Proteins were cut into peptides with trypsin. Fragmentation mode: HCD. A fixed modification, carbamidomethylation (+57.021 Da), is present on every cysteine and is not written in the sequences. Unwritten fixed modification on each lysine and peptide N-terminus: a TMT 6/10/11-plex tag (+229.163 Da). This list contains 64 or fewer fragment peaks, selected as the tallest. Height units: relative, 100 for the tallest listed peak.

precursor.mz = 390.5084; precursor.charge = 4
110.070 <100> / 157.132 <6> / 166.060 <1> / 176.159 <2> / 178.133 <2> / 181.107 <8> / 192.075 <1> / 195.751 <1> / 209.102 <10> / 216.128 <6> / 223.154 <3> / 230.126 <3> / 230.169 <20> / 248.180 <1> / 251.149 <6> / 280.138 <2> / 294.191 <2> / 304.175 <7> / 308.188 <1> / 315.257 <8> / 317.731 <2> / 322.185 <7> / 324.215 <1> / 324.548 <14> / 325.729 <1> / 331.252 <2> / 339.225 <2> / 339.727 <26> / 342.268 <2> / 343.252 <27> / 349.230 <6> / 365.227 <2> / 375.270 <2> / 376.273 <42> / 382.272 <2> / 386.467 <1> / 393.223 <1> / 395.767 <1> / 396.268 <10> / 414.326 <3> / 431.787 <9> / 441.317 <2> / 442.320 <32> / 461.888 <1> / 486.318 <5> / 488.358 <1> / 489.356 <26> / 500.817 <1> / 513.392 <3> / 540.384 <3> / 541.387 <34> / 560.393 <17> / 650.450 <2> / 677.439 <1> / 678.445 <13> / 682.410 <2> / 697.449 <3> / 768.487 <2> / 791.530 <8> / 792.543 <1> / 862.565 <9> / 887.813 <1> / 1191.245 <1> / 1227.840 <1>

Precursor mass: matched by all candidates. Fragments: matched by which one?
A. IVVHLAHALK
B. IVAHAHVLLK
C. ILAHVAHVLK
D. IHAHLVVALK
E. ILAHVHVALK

The answer is A. Series b and y, matched ions: 15 for A, 4 for B, 3 for C, 4 for D and 4 for E.

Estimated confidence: confident, 99%
Peak labels:
| m/z | ion |
|---|---|
| 110.070 | H immonium |
| 181.107 | AH-28 internal |
| 209.102 | AH internal |
| 223.154 | HL-28 internal |
| 230.169 | whole tag |
| 251.149 | HL internal |
| 280.138 | AHA internal |
| 315.257 | a(1) |
| 322.185 | HLA internal |
| 339.727 | b(4)^2 |
| 343.252 | b(1) |
| 349.230 | y(4)^2 |
| 376.273 | y(1) |
| 393.223 | LAHA internal |
| 396.268 | b(5)^2 |
| 414.326 | a(2) |
| 431.787 | b(6)^2 |
| 442.320 | b(2) |
| 489.356 | y(2) |
| 513.392 | a(3) |
| 541.387 | b(3) |
| 560.393 | y(3) |
| 650.450 | a(4) |
| 678.445 | b(4) |
| 697.449 | y(4) |
| 768.487 | y(5) |
| 791.530 | b(5) |
| 862.565 | b(6) |